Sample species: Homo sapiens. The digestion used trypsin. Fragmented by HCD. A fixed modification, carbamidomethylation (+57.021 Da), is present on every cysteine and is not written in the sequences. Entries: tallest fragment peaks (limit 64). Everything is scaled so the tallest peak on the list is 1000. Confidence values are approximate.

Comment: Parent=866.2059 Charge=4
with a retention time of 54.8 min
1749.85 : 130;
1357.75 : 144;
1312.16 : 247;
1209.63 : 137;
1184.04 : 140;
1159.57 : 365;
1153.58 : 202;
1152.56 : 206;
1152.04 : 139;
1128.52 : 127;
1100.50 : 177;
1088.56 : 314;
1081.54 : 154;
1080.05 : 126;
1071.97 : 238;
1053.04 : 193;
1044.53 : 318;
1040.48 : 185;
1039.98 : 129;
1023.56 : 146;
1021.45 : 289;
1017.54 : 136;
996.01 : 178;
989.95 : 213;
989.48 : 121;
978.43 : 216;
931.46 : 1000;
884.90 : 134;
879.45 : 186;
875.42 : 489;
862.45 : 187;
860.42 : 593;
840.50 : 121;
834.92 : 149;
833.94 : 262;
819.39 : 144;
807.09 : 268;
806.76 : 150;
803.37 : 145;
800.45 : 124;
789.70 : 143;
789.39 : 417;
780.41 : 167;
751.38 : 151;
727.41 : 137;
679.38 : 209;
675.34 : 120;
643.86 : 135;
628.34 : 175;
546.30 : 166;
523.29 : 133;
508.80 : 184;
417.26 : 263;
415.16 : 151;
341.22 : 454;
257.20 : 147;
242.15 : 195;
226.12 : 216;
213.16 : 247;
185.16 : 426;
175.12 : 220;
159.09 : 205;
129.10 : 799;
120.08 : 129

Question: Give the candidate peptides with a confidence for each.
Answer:
- KKQQDVLGFLEANKIGFEEKDIAANEENRK (99%)

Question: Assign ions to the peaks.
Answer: 120.08 Imm-F, 129.10 b_2(2+), 185.16 internal VL-28, 213.16 internal VL, 257.20 b_2, 417.26 y_3, 546.30 y_4, 628.34 b_5, 643.86 b_11(2+), 675.34 y_5, 679.38 b_12(2+), 727.41 b_6, 789.39 y_6, 800.45 b_14(2+), 806.76 b_21(3+), 807.09 b_21(3+) M+1, 840.50 b_7, 860.42 y_7, 875.42 y_15(2+), 931.46 y_8, 996.01 y_17(2+), 1023.56 b_18(2+), 1044.53 y_9, 1053.04 y_18(2+), 1080.05 y_19-17(2+), 1088.56 y_19(2+), 1159.57 y_10, 1209.63 b_21(2+), 1357.75 b_12, 1749.85 y_15